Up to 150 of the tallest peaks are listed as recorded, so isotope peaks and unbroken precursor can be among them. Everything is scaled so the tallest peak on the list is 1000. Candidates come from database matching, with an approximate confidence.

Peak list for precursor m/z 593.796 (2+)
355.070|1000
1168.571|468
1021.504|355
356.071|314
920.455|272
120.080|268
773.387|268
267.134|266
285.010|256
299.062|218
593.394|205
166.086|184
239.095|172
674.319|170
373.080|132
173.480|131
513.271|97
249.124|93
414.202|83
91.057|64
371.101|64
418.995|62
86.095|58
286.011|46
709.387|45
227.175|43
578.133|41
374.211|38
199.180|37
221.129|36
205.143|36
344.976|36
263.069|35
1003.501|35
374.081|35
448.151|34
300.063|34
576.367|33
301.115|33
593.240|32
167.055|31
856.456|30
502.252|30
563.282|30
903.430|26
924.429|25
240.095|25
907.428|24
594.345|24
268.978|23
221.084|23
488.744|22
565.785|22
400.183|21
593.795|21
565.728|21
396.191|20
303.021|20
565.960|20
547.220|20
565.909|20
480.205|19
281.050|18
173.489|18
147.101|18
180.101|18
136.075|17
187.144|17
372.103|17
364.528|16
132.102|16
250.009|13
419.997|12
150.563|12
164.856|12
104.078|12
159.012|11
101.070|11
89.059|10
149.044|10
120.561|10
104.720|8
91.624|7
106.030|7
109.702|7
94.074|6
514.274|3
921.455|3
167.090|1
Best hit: LLM(+15.99)DGQVFTF 99%
Modifications: oxidation on M3 | Calculated monoisotopic mass: 1185.5740 Da | Bonds covered: 6 of 9 | Taxon: Homo sapiens
Peaks accounted for: 86.095 (immonium L/I), 101.070 (immonium Q), 120.080 (immonium F), 166.086 (y1), 167.090 (y1 iso1), 199.180 (a2), 227.175 (b2), 249.124 (y2-H2O), 267.134 (y2), 301.115 (DGQ internal), 374.211 (b3), 396.191 (y3-H2O), 400.183 (DGQV internal), 414.202 (y3), 448.151 (M(+15.99)DGQ internal), 513.271 (y4), 514.274 (y4 iso1), 593.795 (parent 2+), 674.319 (b6), 709.387 (b7-CH4SO), 773.387 (b7), 856.456 (b8-CH4SO), 903.430 (b8-NH3), 920.455 (b8), 921.455 (b8 iso1), 1021.504 (b9)

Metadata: Species sampled: Homo sapiens. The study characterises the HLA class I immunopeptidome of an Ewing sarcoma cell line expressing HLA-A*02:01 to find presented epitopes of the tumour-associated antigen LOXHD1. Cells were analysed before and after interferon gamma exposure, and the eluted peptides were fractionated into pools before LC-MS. The sample: run type: fraction series; strain: SK-N-MC expressing HLA-A*02:01; material: cells; health: Ewing sarcoma; treatment: untreated; extract: HLA class I peptides (bb7.2 immunoprecipitation); fraction: 1. Proteolytic digestion was not part of the sample preparation. For these measurements the instrument was Orbitrap Fusion.